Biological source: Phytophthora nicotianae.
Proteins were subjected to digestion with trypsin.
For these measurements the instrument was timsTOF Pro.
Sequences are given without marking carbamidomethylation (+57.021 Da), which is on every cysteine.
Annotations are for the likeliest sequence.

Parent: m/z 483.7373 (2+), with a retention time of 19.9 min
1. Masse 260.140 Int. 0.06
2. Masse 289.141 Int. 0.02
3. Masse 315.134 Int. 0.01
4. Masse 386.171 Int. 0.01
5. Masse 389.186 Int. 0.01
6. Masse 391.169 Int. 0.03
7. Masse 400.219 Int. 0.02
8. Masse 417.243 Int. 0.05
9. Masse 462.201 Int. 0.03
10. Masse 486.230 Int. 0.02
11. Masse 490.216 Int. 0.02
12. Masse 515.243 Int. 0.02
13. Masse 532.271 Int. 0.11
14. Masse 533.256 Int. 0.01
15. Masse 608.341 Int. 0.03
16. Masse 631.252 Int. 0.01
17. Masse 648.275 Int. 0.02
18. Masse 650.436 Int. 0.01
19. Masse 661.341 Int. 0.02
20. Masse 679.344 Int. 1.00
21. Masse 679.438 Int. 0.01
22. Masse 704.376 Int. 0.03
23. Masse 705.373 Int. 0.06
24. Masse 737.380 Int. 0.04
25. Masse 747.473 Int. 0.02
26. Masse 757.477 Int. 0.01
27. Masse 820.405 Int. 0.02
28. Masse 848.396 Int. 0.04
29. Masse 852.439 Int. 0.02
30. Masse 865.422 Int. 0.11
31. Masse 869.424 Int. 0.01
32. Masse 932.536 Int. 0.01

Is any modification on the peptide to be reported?
No, none.

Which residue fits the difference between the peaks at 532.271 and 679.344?
Gap of 147.073 observed, consistent with residue mass 147.068 for phenylalanine (F).

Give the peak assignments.
417.243 -> y4+ | 532.271 -> y5+ +D | 679.344 -> y6+ +F | 865.422 -> y7+ +W | 400.219 -> y4-NH3+ | 515.243 -> y5-NH3+ | 661.341 -> y6-H2O+ | 848.396 -> y7-NH3+ | 260.140 -> a2+ | 462.201 -> int(FDQA)

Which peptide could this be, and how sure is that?
#1 TWFDQAAK | 99%

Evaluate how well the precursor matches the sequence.
The error is -0.7 ppm, given a calculated m/z of 483.7376.

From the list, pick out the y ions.
y4, y5, y6 and y7.

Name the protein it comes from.
60S ribosomal protein L13 (AM587_10013272, W2G991), residues 23 to 30; it is shared, with other genes numbering 1.